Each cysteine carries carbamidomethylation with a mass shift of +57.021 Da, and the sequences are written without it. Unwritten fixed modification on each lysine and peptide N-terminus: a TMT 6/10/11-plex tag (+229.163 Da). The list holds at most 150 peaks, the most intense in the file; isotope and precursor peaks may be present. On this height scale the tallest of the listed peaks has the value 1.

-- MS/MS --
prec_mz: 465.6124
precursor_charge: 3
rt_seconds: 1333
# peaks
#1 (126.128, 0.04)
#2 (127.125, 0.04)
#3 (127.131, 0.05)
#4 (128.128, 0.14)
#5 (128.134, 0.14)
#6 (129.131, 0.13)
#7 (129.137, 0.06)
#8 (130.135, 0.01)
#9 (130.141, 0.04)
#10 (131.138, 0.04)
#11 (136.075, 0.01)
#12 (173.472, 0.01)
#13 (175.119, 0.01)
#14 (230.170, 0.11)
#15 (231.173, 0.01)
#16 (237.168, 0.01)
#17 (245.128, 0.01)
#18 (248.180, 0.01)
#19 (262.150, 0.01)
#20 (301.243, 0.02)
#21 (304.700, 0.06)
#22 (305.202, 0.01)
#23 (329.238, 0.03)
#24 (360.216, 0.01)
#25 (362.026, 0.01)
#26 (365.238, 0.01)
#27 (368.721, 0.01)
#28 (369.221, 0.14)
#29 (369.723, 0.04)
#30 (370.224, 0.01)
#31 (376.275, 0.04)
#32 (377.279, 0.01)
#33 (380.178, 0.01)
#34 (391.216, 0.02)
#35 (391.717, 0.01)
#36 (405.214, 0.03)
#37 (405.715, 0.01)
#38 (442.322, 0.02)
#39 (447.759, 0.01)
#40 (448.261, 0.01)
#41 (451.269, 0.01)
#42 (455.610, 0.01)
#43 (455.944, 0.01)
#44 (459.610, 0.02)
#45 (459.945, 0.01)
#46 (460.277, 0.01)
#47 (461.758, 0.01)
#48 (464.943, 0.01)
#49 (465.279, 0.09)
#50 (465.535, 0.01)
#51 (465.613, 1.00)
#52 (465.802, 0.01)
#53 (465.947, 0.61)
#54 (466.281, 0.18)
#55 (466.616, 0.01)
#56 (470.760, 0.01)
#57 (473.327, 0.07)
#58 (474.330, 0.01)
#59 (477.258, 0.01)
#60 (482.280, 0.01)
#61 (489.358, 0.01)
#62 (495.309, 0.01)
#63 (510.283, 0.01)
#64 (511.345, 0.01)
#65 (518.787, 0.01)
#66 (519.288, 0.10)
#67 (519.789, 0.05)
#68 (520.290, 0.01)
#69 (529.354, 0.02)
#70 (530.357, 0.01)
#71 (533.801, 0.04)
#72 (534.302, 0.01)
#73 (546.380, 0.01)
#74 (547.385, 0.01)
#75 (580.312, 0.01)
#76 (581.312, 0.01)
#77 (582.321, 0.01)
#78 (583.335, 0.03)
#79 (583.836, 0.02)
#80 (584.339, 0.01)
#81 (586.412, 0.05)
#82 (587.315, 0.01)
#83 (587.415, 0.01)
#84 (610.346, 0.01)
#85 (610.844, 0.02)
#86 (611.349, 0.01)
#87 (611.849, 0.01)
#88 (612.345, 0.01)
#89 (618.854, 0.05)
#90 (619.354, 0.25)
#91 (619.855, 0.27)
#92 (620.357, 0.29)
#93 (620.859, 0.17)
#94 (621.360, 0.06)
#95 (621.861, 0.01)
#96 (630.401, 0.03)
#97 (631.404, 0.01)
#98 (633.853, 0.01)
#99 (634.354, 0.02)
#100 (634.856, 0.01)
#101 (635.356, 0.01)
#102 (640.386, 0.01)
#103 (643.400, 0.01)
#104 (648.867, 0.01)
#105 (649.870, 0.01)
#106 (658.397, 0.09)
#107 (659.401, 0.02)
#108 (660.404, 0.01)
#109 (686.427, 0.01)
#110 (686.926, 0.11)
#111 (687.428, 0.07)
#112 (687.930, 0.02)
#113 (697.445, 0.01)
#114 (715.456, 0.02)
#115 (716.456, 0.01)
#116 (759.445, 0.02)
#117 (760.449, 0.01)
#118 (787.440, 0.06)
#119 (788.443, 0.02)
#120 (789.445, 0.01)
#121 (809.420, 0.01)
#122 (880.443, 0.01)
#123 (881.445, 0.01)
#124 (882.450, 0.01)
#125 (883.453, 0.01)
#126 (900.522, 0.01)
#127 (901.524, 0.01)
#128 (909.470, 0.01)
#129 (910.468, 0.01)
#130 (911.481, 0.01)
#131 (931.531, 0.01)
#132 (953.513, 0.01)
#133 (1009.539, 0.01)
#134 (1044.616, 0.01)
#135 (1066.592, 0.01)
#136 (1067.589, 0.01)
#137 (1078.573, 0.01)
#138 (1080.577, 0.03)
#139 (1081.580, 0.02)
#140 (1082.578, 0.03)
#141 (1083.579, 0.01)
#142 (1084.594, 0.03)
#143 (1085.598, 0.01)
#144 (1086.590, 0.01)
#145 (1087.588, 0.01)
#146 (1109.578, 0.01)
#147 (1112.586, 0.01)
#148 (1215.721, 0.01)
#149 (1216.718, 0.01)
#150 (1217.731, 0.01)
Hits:
  VLSEELPK, carrying a sodium ion in place of a proton (+21.982 Da) at an undetermined site, 90%
Taxon: Chaetomium thermophilum
Marked peaks: 465.613 (p+++), 465.947 (p+++ M+1), 466.281 (p+++ M+2), 369.221 (y4++), 128.128 (reporter), 128.134 (reporter), 129.131 (reporter), 230.170 (intact tag), 658.397 (b4), 473.327 (y2), 129.137 (reporter), 586.412 (y3), 127.131 (reporter), 369.723 (y4++ M+1), 376.275 (y1), 130.141 (reporter), 131.138 (reporter), 126.128 (reporter), 127.125 (reporter), 533.801 (y7++), 329.238 (b1), 630.401 (a4), 442.322 (b2), 529.354 (b3), 659.401 (b4 M+1), 459.610 (p-H2O+++), 301.243 (a1), 534.302 (y7++ M+1), 474.330 (y2 M+1), 459.945 (p-H2O+++ M+1), 587.415 (y3 M+1), 640.386 (b4-H2O), 466.616 (p+++ M+3), 231.173 (intact tag M+1), 130.135 (reporter), 1066.592 (y7), 631.404 (a4 M+1), 477.258 (y6++), 809.420 (b5), 370.224 (y4++ M+2), 377.279 (y1 M+1), 1067.589 (y7 M+1), 530.357 (b3 M+1), 237.168 (y2++), 953.513 (y6), 360.216 (y4-H2O++), 460.277 (p-H2O+++ M+2), 511.345 (b3-H2O), 660.404 (b4 M+2)

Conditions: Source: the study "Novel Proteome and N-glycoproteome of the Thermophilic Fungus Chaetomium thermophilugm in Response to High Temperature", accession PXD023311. Organism(s): Thermochaetoides thermophila. The sample: strain: CGMCC 3.17990; material: mycelium; medium: CCM medium; time: 3 days growth; temperature: 30, 50 and 55 °C mixed in one TMT set; fraction: 15. Digested with trypsin. These are HCD spectra acquired on Q Exactive Plus.